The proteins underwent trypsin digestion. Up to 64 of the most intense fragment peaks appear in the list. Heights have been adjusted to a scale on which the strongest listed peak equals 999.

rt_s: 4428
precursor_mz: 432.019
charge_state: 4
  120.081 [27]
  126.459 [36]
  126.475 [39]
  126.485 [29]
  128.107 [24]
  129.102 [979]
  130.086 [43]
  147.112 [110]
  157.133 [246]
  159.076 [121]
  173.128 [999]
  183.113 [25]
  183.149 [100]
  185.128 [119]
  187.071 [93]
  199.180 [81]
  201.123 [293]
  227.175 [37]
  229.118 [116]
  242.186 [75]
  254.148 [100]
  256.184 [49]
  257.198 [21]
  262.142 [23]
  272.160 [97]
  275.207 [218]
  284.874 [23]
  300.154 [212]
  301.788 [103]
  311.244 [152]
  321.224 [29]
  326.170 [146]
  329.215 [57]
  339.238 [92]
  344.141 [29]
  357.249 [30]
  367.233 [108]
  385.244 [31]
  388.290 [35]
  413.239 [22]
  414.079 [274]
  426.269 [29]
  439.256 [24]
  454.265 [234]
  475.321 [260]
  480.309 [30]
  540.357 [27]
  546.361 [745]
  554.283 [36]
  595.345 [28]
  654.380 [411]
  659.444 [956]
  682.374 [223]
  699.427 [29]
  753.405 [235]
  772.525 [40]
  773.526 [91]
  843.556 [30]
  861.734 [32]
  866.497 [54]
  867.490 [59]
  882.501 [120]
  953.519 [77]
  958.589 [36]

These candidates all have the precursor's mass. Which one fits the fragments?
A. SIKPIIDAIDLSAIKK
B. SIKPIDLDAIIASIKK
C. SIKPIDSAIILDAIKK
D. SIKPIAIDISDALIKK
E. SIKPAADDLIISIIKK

Best fit: B

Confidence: 0.99
What each peak is:
mz,ion
129.102,y1-H2O
130.086,y1-NH3
147.112,y1
157.133,internal AI-CO
159.076,internal AS
173.128,a2
183.113,b2-H2O
185.128,internal AI
187.071,internal DA
199.180,internal II-CO
201.123,b2
227.175,internal II
229.118,internal ID
242.186,internal IK
254.148,internal IAS-H2O
257.198,y2-H2O
272.160,internal IAS
275.207,y2
300.154,internal LDA
321.224,y6-H2O²⁺
326.170,internal PID
329.215,b3
339.238,internal IKP
344.141,internal DLD
385.244,internal IIAS
388.290,y3
413.239,internal LDAI
426.269,b4
439.256,internal PIDL
454.265,internal KPID
475.321,y4
546.361,y5
554.283,internal PIDLD
654.380,b6
659.444,y6
772.525,y7
843.556,y8
882.501,b8
953.519,b9
958.589,y9